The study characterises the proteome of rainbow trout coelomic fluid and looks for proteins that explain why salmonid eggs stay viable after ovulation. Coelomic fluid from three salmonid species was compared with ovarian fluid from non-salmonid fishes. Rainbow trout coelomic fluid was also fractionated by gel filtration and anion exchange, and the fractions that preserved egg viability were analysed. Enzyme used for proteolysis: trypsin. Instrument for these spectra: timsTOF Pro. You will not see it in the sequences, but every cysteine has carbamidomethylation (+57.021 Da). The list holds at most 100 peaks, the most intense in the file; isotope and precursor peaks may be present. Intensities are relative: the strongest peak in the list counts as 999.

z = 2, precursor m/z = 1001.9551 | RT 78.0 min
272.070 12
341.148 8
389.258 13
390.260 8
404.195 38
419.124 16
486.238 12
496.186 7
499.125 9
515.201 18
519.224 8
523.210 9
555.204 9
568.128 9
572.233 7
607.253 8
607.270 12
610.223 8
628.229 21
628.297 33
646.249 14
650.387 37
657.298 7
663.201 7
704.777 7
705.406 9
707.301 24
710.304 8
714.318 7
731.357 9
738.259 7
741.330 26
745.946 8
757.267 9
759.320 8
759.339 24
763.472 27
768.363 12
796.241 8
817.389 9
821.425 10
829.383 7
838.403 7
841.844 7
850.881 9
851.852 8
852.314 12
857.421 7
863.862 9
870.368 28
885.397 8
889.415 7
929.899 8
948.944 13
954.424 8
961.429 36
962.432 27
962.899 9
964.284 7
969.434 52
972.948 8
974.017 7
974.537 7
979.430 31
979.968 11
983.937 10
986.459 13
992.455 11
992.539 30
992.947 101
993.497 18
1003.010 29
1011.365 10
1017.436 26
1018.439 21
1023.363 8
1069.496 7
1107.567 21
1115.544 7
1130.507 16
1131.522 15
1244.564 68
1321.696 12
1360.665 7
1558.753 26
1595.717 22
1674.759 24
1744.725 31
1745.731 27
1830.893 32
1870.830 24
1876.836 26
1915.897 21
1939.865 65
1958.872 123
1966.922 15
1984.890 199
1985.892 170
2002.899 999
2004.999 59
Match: ECELNINIFYTSDPCK 99%
Modifications: only the fixed ones
Chemical formula: C86H131N21O30S2
Calculated monoisotopic mass: 2001.8812 Da
Error: +7.2 ppm
Backbone bonds with an ion: 10 of 15
Neutral mass: 2001.896 Da
Order not shown by the fragments: E1-C2, L4-N5, T11-S12, P14-K16
Identified fragments:
mz,ion
404.195,y3 +PCK
519.224,y4 +D
707.301,y6 +TS
870.368,y7 +Y
1017.436,y8 +F
1130.507,y9 +I
1244.564,y10 +N
857.421,y14++
419.124,b3 +ECE
646.249,b5 +LN
759.339,b6 +I
986.459,b8 +NI
272.070,b2-H2O
741.330,b6-H2O
969.434,b8-NH3
992.947,parent-H2O++
2002.899,parent
1018.439,y8 13C